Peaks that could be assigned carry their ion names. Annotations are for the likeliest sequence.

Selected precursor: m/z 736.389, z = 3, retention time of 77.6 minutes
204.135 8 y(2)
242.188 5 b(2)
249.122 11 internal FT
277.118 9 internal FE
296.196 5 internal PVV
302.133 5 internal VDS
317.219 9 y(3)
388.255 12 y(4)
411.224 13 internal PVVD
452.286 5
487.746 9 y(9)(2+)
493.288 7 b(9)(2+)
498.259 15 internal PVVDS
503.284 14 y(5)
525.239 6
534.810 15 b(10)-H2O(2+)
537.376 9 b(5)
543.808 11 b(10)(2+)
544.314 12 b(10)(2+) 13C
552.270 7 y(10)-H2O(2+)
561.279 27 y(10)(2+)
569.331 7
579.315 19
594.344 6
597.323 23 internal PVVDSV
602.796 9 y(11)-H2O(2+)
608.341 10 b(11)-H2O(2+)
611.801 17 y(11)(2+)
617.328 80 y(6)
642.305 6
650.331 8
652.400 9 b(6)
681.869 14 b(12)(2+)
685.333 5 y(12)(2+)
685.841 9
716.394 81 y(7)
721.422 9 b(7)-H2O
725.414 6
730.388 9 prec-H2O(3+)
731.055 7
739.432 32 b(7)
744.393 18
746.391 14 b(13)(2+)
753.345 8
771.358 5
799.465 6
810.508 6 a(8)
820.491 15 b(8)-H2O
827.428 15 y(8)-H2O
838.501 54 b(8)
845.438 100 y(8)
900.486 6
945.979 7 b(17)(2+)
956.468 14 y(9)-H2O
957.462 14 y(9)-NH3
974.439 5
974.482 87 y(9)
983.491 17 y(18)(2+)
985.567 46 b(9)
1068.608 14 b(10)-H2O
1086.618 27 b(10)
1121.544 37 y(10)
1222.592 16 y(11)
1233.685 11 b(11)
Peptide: IKPVVDSVFTFEEVNN(deam)ALGK
How sure: 95%
Cleavages seen: 15 of 19
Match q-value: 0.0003
Neutral mass: 2206.145 Da

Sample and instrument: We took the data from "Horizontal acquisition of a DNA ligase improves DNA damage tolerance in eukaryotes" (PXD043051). The biological source of the sample is Adineta vaga. Sample conditions: material: whole animal soluble protein extract. The digest was prepared with trypsin. Run on timsTOF Pro.